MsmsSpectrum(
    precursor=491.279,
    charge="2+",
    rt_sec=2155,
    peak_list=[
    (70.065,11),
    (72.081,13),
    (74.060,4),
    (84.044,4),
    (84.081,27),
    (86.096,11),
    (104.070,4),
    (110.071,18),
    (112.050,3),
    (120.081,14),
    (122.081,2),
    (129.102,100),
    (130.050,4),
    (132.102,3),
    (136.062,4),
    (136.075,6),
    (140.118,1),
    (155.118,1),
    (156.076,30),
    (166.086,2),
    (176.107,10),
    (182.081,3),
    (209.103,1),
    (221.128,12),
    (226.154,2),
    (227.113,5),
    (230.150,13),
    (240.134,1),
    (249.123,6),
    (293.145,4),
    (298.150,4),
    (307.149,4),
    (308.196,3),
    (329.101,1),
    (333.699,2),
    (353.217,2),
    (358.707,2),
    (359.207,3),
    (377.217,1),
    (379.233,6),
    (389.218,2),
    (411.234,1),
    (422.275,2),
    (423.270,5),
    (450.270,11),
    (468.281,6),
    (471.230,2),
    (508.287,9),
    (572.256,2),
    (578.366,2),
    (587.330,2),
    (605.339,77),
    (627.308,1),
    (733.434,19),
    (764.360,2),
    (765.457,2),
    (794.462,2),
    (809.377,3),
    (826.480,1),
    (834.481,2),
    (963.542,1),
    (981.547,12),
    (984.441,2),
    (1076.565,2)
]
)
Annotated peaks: y1 156.08; y2 227.11; y3 298.15; y4 411.23; y5 508.29; y6 605.34; y7 733.43; y8 834.48; b2 249.12; b3 377.22; b8 826.48; y2-H2O 209.10; y7-NH3++ 358.71; b3-H2O 359.21; b6-H2O++ 333.70; a2 221.13; prec 981.55; int. KP 226.15; int. TK 230.15; int. PPI 308.20; int. PIAA 353.22; int. PPIA 379.23; int. PPIAA 450.27; imm(P) 70.07; imm(T) 74.06; imm(K-NH3) 84.08; imm(L/I) 86.10; imm(H) 110.07; imm(F) 120.08
Rank 1: FTKPPIAAH
Chance of being right: 0.99
Mods: none | Matched intensity: 60% | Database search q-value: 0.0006 | Protein's organism: Homo sapiens | Observed mass: 980.543 Da

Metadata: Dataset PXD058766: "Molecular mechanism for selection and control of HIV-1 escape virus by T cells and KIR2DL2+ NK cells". The study's record names Homo sapiens and Human immunodeficiency virus 1. Sample conditions: strain: CD4.221-C*12:02; material: B lymphoblastoid cells; treatment: HIV-1 NL4-3 infection; genotype: virus wild type; time: 3 days post infection; extract: HLA class I peptides (W6/32 immunoprecipitation); fraction: odd fraction pool. Peptides analyzed as is, no protease digest. Instrument of acquisition: Q Exactive HF.